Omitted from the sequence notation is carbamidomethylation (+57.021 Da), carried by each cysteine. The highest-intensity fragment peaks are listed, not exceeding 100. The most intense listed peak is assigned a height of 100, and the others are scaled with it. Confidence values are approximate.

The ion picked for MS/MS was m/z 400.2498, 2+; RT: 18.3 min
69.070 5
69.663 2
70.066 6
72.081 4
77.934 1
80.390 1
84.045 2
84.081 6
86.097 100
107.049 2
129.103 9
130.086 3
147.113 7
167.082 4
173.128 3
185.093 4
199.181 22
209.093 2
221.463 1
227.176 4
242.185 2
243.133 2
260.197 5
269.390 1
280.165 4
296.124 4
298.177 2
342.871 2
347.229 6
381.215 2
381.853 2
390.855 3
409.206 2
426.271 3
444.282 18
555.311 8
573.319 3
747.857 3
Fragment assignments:
m/z 147.113: y1 +K
m/z 260.197: y2 +I
m/z 347.229: y3 +S
m/z 444.282: y4 +P
m/z 243.133: b2 +EL
m/z 129.103: y1-H2O
m/z 130.086: y1-NH3
m/z 242.185: y2-H2O
m/z 426.271: y4-H2O
m/z 167.082: PS-H2O internal
m/z 185.093: PS internal
m/z 199.181: LL-CO internal
m/z 227.176: LL internal
m/z 280.165: LPS-H2O internal
m/z 298.177: LPS internal
m/z 70.066: Imm-P
m/z 84.045: Imm-E-H2O
m/z 84.081: Imm-K-NH3
m/z 86.097: Imm-L/I
Peptide matches:
1) ELLPSIK (0.30)
2) ELIPSLK (0.30)
3) EIIPSLK (0.30)
The sequence fits with Ile and with Leu.

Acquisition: The sample originates from Saccharomyces cerevisiae. The study asks whether Plasmodium falciparum NEDD8 is a functional NEDD8 that conjugates to cullins. HA-tagged PfNEDD8 or yeast Rub1 was expressed in a Saccharomyces cerevisiae rub1 deletion strain, and anti-HA immunoprecipitates were analysed by mass spectrometry in three independent experiments. Immunoprecipitates from the wild type strain served as the negative control. Experimental condition: strain: BY4741; material: anti-HA immunoprecipitate of cell lysate; genotype: wild type; treatment: anti-HA immunoprecipitation; medium: YPD; extract: in-gel tryptic digest. The digestion used trypsin. Spectra were acquired by HCD fragmentation; the instrument was Q Exactive HF.